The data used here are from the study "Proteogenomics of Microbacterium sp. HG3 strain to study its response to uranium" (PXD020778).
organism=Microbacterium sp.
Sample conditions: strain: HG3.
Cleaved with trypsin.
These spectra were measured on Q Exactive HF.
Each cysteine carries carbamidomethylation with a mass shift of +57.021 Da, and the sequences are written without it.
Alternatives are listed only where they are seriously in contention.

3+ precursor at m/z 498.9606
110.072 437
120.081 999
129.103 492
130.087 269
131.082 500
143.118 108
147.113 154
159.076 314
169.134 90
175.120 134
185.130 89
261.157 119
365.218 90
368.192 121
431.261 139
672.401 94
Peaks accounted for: 147.113 y1 | 261.157 y2 | 131.082 y2^2 | 431.261 y4 | 672.401 y6 | 159.076 b2 | 129.103 y1-H2O | 130.087 y1-NH3 | 368.192 b5-H2O | 185.130 int(AI)
Best match: SAGAVAIGPVLQGLNK - probable
Mods: none
Elemental formula: C66H115N19O20
Calculated monoisotopic mass: 1493.8566 Da
Intensity explained: 55%
Cleavages seen: 5 of 15
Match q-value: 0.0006
Order taken from the database: S1-A2, G3-V10, L11-Q12, G13-L14